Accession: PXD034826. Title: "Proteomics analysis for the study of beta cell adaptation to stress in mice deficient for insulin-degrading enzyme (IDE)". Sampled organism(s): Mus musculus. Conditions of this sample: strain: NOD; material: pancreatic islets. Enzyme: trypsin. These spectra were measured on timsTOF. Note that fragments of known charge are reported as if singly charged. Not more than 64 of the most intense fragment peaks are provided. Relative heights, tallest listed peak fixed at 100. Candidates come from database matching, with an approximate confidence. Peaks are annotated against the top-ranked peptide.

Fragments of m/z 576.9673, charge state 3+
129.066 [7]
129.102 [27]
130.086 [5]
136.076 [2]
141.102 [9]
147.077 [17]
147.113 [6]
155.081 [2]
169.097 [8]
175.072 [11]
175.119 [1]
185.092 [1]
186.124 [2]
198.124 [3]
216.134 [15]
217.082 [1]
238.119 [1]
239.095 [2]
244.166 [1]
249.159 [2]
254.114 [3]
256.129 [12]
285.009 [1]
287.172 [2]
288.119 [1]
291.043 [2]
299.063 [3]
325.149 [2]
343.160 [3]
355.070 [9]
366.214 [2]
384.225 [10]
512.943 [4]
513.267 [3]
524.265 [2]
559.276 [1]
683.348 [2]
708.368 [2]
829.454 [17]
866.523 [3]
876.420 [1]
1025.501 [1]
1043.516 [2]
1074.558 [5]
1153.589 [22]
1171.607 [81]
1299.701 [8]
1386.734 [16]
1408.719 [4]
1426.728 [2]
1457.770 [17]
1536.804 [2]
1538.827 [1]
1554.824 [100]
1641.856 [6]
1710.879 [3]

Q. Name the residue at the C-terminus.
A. Lysine, symbol K.

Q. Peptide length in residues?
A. Number of residues: 18.

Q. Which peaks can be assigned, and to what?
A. 129.102 -> y(1)-H2O; 130.086 -> y(1)-NH3; 141.102 -> PA-CO internal; 147.077 -> a(2); 147.113 -> y(1); 155.081 -> PG internal; 169.097 -> PA internal; 175.072 -> b(2); 185.092 -> SP internal; 198.124 -> SK-H2O internal; 216.134 -> SK internal; 238.119 -> SPA-H2O internal; 254.114 -> b(3)-H2O; 256.129 -> SPA internal; 287.172 -> y(3)-H2O; 325.149 -> b(4)-H2O; 343.160 -> b(4); 384.225 -> PASK internal; 829.454 -> y(8); 1074.558 -> y(11); 1153.589 -> y(12)-H2O; 1171.607 -> y(12); 1299.701 -> y(13); 1386.734 -> y(14); 1457.770 -> y(15); 1536.804 -> y(16)-H2O; 1554.824 -> y(16); 1641.856 -> y(17)

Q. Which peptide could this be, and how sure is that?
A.
1) SSPASKPGSTPSRPSSAK, confident, 99%

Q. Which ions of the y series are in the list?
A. y1, y8, y11, y12, y13, y14, y15, y16 and y17.

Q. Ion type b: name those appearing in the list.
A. b2 and b4.